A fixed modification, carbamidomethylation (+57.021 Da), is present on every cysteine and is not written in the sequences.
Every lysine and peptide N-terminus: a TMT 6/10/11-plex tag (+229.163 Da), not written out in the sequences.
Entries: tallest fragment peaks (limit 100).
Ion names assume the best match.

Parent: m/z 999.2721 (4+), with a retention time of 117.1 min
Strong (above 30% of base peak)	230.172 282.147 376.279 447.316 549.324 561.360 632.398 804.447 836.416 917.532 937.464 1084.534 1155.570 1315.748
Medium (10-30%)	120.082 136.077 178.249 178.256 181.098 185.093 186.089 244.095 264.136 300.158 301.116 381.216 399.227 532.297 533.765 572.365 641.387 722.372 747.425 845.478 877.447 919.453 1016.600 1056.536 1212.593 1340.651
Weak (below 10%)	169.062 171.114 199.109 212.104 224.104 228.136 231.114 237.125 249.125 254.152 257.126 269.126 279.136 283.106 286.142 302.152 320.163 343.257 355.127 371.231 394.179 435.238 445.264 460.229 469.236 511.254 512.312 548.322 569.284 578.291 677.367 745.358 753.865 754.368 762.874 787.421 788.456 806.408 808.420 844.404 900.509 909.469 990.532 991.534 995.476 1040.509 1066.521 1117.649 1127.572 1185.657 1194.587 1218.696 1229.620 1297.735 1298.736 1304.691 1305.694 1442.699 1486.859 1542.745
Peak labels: y6+ (804.447) | y7+ (917.532) | b8+ (1155.570) | y1+ (376.279) | y4+ (632.398) | y11+ (1315.748) | b6+ (937.464) | y3+ (561.360) | b7+ (1084.534) | cleaved tag (230.172) | b5+ (836.416) | y2+ (447.316) | int EGI-H2O (282.147) | immonium F (120.082) | y5+ (747.425) | b4+ (722.372) | b9+ (1212.593) | b10+ (1340.651) | immonium Y (136.077) | y8+ (1016.600) | int EGI (300.158) | int PTTV (399.227) | b3+ (532.297) | int NE (244.095) | int PT-H2O (181.098) | int GQ (186.089) | a7+ (1056.536) | b6-H2O+ (919.453) | int NEG (301.116) | y9+ (1117.649) | y11-NH3+ (1298.736) | int TFA-H2O (302.152) | a8+ (1127.572) | y7-NH3+ (900.509) | int AGQ (257.126) | int GI (171.114) | int TF (249.125) | int TF-H2O (231.114) | int TFA (320.163) | int TVIG (371.231) | int IGD (286.142) | a6+ (909.469) | y6-NH3+ (787.421) | b7-H2O+ (1066.521) | y11-H2O+ (1297.735) | b2+ (445.264) | int PT (199.109) | y10+ (1218.696) | b12+ (1542.745) | int NEG-H2O (283.106) | a5+ (808.420) | int PTTVI (512.312) | int GIG (228.136) | b9-H2O+ (1194.587)
Proposed sequence: TNSW(+3.99)NTFAGQTTYFTAANEGIGLPTTVIGDANAK 90%
Modifications: oxidation to kynurenine on W4 | Elemental formula: C171[13C]8H275N43[15N]2O58 | Source protein: Basic membrane lipoprotein (Dhaf_2259, B8FSS9) | Protein positions: 302-335 | Species: Desulfitobacterium hafniense | Neutral mass: 3993.059 Da

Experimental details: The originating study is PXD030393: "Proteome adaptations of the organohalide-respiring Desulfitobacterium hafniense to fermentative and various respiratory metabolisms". Biological source: Desulfitobacterium hafniense DCB-2. Conditions of this sample: strain: DCB-2; material: cells; extract: OFF-Gel peptide fraction; fraction: 01. Protein digestion was performed with trypsin. MS2 spectra: HCD, acquired on Orbitrap Fusion Lumos.